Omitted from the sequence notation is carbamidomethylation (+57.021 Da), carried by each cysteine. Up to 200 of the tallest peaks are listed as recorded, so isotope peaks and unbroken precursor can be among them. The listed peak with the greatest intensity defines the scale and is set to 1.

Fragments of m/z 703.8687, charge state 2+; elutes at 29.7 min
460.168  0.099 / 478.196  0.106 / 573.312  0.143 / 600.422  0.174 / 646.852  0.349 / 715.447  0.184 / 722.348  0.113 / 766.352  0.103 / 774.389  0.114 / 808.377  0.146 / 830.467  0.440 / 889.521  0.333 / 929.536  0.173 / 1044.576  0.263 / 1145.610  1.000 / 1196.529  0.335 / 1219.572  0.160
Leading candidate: NFTDVDDKIIAR - 0.99
Elemental formula: C61H99N17O21
Theoretical neutral mass: 1405.7201 Da
Explained intensity: 67%
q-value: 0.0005
Fragment annotation:
478.196 → b4+
573.312 → y10++
600.422 → y5+
646.852 → y11++
715.447 → y6+
830.467 → y7+
929.536 → y8+
1044.576 → y9+
1145.610 → y10+

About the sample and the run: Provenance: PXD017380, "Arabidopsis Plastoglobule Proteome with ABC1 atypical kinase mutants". Sample origin: Arabidopsis thaliana. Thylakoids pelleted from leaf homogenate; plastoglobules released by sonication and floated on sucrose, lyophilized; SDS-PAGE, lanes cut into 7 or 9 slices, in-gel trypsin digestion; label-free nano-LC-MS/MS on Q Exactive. The sample: strain: Col-0; time: 2.5 weeks growth; medium: soil, 16 hour photoperiod. The proteins were cleaved with trypsin. For these measurements the instrument was Q Exactive.